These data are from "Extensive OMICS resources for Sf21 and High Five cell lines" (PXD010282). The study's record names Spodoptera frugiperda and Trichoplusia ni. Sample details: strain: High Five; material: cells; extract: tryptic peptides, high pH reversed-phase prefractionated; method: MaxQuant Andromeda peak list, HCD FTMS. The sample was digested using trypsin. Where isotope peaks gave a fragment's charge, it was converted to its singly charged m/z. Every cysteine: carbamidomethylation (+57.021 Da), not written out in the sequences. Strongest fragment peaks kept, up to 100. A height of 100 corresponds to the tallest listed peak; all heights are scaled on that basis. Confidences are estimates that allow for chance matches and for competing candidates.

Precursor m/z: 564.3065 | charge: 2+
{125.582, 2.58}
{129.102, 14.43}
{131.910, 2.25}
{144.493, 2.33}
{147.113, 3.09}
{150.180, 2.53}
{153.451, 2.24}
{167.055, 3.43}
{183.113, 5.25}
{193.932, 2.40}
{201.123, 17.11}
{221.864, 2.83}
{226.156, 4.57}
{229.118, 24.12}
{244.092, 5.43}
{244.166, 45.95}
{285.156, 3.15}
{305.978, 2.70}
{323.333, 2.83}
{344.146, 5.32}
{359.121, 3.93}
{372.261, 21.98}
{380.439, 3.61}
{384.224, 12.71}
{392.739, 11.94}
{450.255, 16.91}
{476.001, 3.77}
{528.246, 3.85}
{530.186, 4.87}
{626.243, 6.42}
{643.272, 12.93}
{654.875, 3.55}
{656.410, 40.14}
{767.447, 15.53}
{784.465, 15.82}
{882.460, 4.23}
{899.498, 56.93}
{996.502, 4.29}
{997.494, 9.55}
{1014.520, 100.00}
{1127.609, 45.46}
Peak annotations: [(147.113, "y1 +K"), (244.166, "y2 +P"), (372.261, "y3 +K"), (656.410, "y6 +GNI"), (784.465, "y7 +Q"), (392.739, "y7(2+)"), (899.498, "y8 +D"), (450.255, "y8(2+)"), (1014.520, "y9 +D"), (229.118, "b2 +ID"), (344.146, "b3 +D"), (643.272, "b6 +QGN"), (129.102, "y1-18"), (226.156, "y2-18"), (767.447, "y7-17"), (384.224, "y7-17(2+)"), (882.460, "y8-17"), (996.502, "y9-18"), (997.494, "y9-17"), (626.243, "b6-17"), (201.123, "a2"), (1127.609, "parent"), (244.092, "DQ internal"), (285.156, "GNI internal"), (359.121, "DDQ internal")]
Top candidate: IDDQGNIKPK (prob. 99%)
Modifications: none
Monoisotopic mass: 1126.5982 Da
Protein match: CCAAT/enhancer-binding protein zeta (LOC113505118, A0A7E5WRN4)
Position in protein: 569-578
Taxon: Trichoplusia ni
Residues the ladder does not order: G5-N6